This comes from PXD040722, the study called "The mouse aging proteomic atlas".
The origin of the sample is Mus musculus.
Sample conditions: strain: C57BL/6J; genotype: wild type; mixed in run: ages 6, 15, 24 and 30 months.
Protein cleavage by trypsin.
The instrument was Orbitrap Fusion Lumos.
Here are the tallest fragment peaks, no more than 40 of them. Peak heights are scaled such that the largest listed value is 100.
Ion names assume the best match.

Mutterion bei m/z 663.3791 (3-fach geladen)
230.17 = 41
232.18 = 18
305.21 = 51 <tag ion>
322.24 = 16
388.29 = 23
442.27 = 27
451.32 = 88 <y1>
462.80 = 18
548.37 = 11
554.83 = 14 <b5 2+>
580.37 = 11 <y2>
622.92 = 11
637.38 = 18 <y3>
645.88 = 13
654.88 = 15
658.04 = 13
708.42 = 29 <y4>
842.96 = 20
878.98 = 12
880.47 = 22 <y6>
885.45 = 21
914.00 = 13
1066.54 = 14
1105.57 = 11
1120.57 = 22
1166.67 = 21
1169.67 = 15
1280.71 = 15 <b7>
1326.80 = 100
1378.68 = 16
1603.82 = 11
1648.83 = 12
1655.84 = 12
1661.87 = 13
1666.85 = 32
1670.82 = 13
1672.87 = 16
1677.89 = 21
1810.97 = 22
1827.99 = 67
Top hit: [TMTpro]-GK[TMTpro]EANGDAGEK[TMTpro] 0.99
Intensity explained: 27%; Bond coverage: 5 of 10; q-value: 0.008; Taxon: Mus musculus; Neutral mass: 1987.115 Da